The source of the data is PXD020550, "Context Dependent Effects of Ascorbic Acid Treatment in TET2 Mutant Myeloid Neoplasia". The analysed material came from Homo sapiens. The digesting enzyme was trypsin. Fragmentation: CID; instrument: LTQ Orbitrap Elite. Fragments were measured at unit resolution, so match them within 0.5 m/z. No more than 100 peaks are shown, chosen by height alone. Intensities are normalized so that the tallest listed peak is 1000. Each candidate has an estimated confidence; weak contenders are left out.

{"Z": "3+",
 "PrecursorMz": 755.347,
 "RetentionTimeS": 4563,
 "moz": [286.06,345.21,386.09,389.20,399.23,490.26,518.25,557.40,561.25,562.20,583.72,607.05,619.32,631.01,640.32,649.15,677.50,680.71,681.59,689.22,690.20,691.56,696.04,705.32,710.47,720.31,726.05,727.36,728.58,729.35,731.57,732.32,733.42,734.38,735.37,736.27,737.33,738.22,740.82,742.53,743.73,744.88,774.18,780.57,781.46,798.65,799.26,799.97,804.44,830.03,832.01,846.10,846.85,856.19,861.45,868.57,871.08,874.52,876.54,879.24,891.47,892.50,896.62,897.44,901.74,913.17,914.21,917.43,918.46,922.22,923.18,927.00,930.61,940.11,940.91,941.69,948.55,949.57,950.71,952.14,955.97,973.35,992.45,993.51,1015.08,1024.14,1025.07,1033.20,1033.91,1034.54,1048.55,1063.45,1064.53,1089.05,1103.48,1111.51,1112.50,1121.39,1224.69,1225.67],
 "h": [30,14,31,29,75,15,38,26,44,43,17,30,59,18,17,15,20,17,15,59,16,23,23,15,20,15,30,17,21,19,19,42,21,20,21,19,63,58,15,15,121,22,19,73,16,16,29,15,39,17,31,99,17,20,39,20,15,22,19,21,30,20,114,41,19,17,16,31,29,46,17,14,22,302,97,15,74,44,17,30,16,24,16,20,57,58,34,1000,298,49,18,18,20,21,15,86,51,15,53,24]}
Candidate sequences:
1. AQWSTMCMLVELHTQSQDR (99%)
PTMs: none | Molecular formula: C94H150N28O31S3 | Calculated monoisotopic mass: 2263.0184 Da | Bond coverage: 6 of 18 | Source protein: Histone acetyltransferase p300 (EP300, Q09472) | Location: 1647-1665 | Residues whose order the peaks leave open: A1-Q2, C7-L9, V10-R19
Peak annotations:
386.09	b3
607.05	y10++
780.57	y13++
846.10	y14++
896.62	y15++
940.11	y16++
1033.20	y17++